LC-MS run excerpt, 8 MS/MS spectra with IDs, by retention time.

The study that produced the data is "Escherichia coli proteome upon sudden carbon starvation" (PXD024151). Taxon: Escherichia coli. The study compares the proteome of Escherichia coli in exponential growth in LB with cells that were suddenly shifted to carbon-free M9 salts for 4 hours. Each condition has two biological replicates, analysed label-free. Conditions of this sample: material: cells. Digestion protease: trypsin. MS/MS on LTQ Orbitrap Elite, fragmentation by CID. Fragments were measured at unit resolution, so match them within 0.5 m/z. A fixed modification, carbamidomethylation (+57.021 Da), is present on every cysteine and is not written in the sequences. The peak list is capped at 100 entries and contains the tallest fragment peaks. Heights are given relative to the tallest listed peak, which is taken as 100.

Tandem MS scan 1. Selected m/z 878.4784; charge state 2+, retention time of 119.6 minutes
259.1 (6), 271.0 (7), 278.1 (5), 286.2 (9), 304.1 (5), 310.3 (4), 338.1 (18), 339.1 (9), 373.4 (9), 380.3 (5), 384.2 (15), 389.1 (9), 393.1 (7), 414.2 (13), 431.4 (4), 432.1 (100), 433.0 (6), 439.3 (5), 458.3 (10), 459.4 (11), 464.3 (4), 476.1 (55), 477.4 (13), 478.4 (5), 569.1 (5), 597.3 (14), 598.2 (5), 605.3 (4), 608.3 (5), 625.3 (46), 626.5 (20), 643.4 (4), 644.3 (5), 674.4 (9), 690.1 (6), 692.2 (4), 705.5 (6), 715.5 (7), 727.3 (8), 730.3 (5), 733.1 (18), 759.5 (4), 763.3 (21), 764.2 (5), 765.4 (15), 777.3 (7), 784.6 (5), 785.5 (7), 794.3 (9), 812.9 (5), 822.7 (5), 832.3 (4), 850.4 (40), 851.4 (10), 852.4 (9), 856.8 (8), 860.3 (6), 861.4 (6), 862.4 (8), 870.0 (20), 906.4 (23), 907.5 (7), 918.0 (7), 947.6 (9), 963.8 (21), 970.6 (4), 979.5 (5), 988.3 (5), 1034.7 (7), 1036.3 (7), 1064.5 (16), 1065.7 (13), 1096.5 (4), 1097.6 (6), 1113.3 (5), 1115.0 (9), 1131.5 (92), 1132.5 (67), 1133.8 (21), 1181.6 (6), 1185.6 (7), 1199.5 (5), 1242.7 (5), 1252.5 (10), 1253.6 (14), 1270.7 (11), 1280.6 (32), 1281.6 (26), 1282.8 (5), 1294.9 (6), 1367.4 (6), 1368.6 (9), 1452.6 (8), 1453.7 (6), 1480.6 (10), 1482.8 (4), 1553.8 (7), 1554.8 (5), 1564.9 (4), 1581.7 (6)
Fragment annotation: 259.1: y2-NH3 | 310.3: a3 | 338.1: b3 | 389.1: y3 | 458.3: y4-H2O | 476.1: y4 | 597.3: a5 | 605.3: y5 | 608.3: b5-NH3 | 625.3: b5 | 626.5: b5 isotope | 644.3: y12 2+ | 692.2: y6 | 763.3: y7 | 764.2: y7 isotope | 765.4: a7 | 832.3: y8-H2O | 850.4: y8 | 851.4: y8 isotope | 906.4: b8 | 907.5: b8 isotope | 1064.5: b10 | 1131.5: y11 | 1132.5: y11 isotope | 1280.6: b12 | 1281.6: b12 isotope | 1480.6: b14 | 1581.7: b15
Putative peptide: [Gln->pyro-Glu]-QLLMRPAISASESITR, secure
Elemental formula: C75H130N22O24S
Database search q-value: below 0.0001

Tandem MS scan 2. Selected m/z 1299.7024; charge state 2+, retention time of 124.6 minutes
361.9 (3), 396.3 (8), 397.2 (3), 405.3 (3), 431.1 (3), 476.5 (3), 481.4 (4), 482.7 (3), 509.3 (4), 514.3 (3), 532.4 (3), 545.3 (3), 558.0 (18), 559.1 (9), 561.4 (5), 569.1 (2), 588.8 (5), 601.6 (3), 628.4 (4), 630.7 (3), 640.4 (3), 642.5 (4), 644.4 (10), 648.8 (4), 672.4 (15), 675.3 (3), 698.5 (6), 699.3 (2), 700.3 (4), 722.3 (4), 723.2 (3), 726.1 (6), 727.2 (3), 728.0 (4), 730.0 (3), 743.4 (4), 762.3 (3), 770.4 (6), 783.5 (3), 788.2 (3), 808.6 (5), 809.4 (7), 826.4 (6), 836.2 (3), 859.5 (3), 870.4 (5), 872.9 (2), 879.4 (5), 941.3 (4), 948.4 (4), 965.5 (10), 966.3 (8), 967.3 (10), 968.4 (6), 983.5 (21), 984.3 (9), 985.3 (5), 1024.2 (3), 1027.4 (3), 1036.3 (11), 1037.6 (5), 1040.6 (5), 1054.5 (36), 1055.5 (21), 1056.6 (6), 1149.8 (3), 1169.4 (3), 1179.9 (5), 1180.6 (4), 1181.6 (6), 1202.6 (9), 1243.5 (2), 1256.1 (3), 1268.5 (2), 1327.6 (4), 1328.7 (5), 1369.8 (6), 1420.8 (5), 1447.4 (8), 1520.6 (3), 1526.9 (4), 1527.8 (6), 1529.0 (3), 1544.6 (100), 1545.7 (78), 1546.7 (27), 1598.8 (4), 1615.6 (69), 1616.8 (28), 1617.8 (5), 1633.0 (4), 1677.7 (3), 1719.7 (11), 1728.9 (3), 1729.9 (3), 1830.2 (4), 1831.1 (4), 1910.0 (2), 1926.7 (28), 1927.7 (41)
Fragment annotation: 558.0: y6 | 644.4: a6 | 672.4: b6 | 870.4: b8 | 879.4: y9 | 965.5: b9-H2O | 983.5: b9 | 984.3: b9 isotope | 1036.3: b10-H2O | 1054.5: b10 | 1055.5: b10 isotope | 1447.4: y15 | 1544.6: y16 | 1545.7: y16 isotope | 1615.6: y17 | 1719.7: b17 | 1926.7: y20 | 1927.7: y20 isotope
Putative peptide: LPVAQYPTIAPPAVTISASYPGADAK, secure
Elemental formula: C120H188N28O36
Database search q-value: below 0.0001

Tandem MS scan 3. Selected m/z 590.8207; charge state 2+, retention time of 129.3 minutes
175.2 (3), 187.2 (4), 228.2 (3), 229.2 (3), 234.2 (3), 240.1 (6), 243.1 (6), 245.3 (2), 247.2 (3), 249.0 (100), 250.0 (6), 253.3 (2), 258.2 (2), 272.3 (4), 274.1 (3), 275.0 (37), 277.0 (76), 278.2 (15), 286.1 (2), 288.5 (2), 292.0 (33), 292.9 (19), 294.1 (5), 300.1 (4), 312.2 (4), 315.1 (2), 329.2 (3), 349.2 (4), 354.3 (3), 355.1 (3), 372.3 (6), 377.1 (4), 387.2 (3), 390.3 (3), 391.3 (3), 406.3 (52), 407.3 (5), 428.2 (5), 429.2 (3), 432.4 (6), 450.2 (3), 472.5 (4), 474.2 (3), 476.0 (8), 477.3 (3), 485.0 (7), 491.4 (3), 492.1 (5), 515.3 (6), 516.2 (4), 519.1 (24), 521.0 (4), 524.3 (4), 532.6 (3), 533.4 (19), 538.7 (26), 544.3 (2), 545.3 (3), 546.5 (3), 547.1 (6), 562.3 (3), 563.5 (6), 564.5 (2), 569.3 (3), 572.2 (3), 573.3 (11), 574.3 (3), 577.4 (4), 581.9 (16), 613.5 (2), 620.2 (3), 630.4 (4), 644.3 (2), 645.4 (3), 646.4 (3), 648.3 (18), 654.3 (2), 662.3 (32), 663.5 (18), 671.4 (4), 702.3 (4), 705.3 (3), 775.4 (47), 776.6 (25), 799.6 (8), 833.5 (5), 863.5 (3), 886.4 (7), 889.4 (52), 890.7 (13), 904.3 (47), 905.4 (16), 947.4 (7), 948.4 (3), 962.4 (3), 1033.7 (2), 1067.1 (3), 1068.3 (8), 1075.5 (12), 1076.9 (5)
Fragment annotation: 249.0: a2 | 274.1: y2-H2O | 277.0: b2 | 292.0: y2 | 387.2: y3-H2O | 406.3: b3 | 407.3: b3 isotope | 515.3: y4-H2O | 519.1: b4 | 533.4: y4 | 581.9: parent-H2O 2+ | 644.3: y5-H2O | 648.3: b5 | 662.3: y5 | 775.4: y6 | 776.6: y6 isotope | 886.4: y7-H2O | 889.4: b7 | 904.3: y7 | 905.4: y7 isotope | 1075.5: b8
Putative peptide: LYELEKLWS, secure
Elemental formula: C57H85N11O16
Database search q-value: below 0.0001

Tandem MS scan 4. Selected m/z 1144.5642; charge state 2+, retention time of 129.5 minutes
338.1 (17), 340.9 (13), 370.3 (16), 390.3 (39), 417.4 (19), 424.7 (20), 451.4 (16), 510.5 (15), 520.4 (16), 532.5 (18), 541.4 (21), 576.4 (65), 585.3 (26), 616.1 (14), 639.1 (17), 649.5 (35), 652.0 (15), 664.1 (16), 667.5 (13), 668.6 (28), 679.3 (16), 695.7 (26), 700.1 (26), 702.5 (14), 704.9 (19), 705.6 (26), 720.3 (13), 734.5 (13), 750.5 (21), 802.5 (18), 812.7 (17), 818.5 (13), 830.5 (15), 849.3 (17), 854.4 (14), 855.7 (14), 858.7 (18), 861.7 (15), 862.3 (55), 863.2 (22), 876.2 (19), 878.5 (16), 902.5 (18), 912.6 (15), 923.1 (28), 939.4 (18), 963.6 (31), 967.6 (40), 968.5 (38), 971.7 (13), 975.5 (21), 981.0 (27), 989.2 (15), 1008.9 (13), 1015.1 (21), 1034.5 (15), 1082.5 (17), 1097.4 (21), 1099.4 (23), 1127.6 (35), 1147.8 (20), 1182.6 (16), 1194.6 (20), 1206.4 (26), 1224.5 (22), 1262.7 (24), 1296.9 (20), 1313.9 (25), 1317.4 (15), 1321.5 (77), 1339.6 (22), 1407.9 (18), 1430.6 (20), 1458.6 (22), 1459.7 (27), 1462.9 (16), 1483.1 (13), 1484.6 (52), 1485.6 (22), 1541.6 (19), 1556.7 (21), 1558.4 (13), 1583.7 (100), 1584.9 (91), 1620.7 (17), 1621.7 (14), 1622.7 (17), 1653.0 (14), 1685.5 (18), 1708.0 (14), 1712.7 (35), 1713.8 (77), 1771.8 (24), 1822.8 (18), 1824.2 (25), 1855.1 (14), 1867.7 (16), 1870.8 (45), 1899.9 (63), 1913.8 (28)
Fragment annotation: 338.1: b3 | 390.3: y4 | 451.4: b4 | 576.4: y6 | 649.5: b6-H2O | 667.5: b6 | 802.5: a7 or y14-H2O 2+ | 830.5: b7 | 862.3: y15 2+ | 967.6: y9 | 975.5: b8-H2O | 1082.5: y10 | 1206.4: b10 | 1321.5: b11 | 1458.6: y13 | 1484.6: b12 | 1485.6: b12 isotope | 1583.7: b13 | 1584.9: b13 isotope | 1712.7: b14
Putative peptide: [Gln->pyro-Glu]-QILLDTYYGRDYVEGETAAK, secure
Elemental formula: C103H154N24O35
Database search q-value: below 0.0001

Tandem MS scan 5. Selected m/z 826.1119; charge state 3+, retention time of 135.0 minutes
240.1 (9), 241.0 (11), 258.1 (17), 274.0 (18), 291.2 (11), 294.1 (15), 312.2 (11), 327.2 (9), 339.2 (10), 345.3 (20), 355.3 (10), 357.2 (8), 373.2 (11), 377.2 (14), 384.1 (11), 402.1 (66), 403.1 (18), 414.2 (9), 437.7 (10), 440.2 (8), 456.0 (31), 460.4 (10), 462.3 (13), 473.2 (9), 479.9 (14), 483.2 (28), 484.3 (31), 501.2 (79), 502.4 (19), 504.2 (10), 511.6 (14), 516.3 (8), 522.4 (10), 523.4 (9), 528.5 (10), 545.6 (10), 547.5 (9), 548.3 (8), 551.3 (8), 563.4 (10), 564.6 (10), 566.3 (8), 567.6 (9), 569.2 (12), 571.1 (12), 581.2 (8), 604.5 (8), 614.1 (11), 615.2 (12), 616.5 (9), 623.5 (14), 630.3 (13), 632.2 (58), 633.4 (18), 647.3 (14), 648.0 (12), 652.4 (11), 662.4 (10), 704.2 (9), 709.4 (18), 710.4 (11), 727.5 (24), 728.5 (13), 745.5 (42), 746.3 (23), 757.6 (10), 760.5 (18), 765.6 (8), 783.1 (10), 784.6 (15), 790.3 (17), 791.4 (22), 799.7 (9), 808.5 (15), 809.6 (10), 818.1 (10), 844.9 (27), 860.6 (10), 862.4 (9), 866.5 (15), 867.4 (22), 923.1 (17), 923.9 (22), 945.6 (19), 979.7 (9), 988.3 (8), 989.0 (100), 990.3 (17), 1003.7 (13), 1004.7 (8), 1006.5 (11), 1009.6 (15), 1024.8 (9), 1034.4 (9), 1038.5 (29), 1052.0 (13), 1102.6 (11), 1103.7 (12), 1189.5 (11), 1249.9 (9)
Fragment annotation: 274.0: b3 or y2 | 384.1: b4-H2O or y3-H2O | 402.1: y3 or b4 | 483.2: b5-H2O | 484.3: b5-NH3 | 501.2: b5 | 502.4: b5 isotope | 604.5: a6 | 615.2: b6-NH3 | 630.3: y5 | 632.2: b6 | 633.4: b6 isotope | 709.4: y12 2+ | 745.5: b7 | 746.3: b7 isotope | 866.5: y15 2+ | 923.1: y16 2+ | 923.9: b17 2+ | 945.6: b9 | 989.0: y17 2+ | 1003.7: y8 | 1004.7: y8 isotope
Putative peptide: SGEQVMLVTNETLAPLYLDKVR, probable
Elemental formula: C109H182N28O35S
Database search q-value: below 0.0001

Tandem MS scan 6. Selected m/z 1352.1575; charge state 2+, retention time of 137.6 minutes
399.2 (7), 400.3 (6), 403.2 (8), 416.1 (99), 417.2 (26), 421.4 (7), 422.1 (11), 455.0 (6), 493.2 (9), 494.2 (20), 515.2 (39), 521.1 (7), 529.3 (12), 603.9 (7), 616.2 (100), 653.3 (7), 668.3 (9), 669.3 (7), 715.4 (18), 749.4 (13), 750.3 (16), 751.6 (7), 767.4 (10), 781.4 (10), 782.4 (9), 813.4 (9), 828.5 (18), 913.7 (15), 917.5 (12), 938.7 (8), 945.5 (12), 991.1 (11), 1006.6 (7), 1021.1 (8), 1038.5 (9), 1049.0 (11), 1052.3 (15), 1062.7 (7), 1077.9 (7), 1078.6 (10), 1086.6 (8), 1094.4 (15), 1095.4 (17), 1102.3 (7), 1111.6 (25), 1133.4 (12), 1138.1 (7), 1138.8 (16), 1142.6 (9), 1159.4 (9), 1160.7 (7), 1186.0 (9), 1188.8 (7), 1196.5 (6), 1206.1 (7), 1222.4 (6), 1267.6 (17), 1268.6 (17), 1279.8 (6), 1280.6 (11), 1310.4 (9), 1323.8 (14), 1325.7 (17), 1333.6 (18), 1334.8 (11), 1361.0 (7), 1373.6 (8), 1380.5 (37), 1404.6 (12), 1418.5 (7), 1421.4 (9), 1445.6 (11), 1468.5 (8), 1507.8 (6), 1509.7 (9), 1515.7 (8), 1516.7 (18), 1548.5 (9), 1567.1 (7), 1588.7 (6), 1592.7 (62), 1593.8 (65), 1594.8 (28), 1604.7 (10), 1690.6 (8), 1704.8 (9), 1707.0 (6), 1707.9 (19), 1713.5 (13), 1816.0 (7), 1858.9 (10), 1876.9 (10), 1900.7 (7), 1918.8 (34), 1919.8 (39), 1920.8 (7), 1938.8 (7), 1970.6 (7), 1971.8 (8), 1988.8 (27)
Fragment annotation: 399.2: y4-NH3 | 416.1: y4 | 417.2: y4 isotope | 515.2: y5 | 616.2: y6 | 715.4: y7 | 767.4: b7-H2O | 828.5: y8 | 1094.4: b10-NH3 | 1111.6: b10 | 1138.8: y10 | 1267.6: y11 | 1268.6: y11 isotope | 1380.5: y12 | 1418.5: b13-H2O | 1548.5: b14-NH3 | 1592.7: y14 | 1593.8: y14 isotope | 1707.0: y15 | 1918.8: y17 | 1919.8: y17 isotope | 1970.6: b17-H2O | 1988.8: b17
Putative peptide: AYSYVNSPDNPDLEFYLVTVPDGK, secure
Elemental formula: C124H179N27O41
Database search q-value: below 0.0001

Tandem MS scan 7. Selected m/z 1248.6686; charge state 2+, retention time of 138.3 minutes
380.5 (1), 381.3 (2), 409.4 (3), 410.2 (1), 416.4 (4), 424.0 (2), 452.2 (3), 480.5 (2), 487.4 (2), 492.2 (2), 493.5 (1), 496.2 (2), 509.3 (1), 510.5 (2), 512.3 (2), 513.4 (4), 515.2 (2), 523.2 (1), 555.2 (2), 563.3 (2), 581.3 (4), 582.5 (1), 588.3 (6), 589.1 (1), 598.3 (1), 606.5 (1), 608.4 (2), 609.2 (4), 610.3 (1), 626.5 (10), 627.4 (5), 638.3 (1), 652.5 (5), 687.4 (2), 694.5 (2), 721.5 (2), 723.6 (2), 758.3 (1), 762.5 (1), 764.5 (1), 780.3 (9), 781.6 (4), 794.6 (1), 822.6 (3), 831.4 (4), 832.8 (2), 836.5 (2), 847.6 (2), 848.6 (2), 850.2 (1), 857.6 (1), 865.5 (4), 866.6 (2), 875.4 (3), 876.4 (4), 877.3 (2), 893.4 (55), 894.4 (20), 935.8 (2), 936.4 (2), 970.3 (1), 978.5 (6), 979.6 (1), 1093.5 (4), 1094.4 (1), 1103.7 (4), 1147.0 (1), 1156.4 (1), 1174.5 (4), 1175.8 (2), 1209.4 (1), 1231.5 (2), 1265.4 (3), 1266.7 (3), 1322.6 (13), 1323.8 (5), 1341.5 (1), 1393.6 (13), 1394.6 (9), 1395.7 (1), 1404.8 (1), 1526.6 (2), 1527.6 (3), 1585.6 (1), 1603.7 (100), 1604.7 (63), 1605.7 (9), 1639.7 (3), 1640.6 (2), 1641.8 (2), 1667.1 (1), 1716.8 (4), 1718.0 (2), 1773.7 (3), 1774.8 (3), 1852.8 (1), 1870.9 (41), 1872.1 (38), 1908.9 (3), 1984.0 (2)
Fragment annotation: 416.4: y4 | 588.3: y6 | 589.1: y6 isotope | 609.2: b6-NH3 | 610.3: b6-NH3 isotope | 626.5: b6 | 627.4: b6 isotope | 780.3: b8 | 831.4: y9 | 865.5: a9 | 875.4: b9-H2O | 876.4: b9-NH3 | 877.3: b9-NH3 isotope | 893.4: b9 | 894.4: b9 isotope | 978.5: y10 | 979.6: y10 isotope | 1093.5: y11 | 1094.4: y11 isotope | 1103.7: b11 | 1174.5: b12 | 1265.4: y13 | 1322.6: y14 | 1323.8: y14 isotope | 1393.6: y15 | 1394.6: y15 isotope | 1603.7: y17 | 1604.7: y17 isotope | 1716.8: y18 | 1718.0: y18 isotope | 1773.7: y19 | 1774.8: y19 isotope | 1870.9: y20 | 1872.1: y20 isotope | 1908.9: b20
Putative peptide: ALAEQLPGIPIAGGDDFGSVTAGLAR, secure
Elemental formula: C110H178N30O36
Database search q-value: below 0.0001

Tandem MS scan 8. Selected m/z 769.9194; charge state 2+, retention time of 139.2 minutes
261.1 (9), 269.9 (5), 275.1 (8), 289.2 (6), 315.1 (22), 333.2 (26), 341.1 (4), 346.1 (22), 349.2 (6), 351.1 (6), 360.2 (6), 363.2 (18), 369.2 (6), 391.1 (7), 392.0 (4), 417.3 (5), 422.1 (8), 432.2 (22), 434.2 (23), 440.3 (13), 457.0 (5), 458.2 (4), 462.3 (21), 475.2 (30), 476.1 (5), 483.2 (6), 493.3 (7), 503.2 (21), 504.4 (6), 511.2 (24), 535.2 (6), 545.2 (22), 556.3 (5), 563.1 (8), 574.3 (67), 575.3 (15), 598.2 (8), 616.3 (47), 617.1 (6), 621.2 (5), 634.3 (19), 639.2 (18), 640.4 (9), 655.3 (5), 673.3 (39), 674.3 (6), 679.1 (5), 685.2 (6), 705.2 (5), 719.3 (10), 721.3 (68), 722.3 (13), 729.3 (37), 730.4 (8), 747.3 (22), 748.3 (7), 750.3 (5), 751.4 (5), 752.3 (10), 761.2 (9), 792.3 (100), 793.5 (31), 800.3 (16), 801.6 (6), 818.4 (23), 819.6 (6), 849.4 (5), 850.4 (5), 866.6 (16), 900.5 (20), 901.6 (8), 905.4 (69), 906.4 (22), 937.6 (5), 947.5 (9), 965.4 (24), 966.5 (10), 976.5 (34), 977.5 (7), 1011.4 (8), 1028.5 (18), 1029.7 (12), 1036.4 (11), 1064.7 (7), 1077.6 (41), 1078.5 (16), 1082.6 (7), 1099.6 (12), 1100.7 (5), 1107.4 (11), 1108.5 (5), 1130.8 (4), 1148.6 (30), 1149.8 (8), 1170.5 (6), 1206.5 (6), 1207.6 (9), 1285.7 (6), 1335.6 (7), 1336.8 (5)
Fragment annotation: 275.1: y3 | 346.1: y4 | 363.2: a4 | 391.1: b4 | 434.2: a5 | 462.3: b5 | 475.2: y5 | 476.1: y5 isotope | 535.2: a6 | 545.2: b6-H2O | 556.3: y6-H2O | 563.1: b6 | 574.3: y6 | 575.3: y6 isotope | 616.3: b7-H2O | 617.1: b7-H2O isotope | 634.3: b7 | 719.3: a8 | 721.3: y7 | 722.3: y7 isotope | 729.3: b8-H2O | 730.4: b8-H2O isotope | 747.3: b8 | 748.3: b8 isotope | 792.3: y8 | 793.5: y8 isotope | 800.3: b9-H2O | 818.4: b9 | 905.4: y9 | 906.4: y9 isotope | 965.4: b10 | 966.5: b10 isotope | 976.5: y10 | 977.5: y10 isotope | 1064.7: b11 | 1077.6: y11 | 1078.5: y11 isotope | 1148.6: y12 | 1149.8: y12 isotope
Putative peptide: GIGYATALAFVEAGAK, secure
Elemental formula: C71H111N17O21
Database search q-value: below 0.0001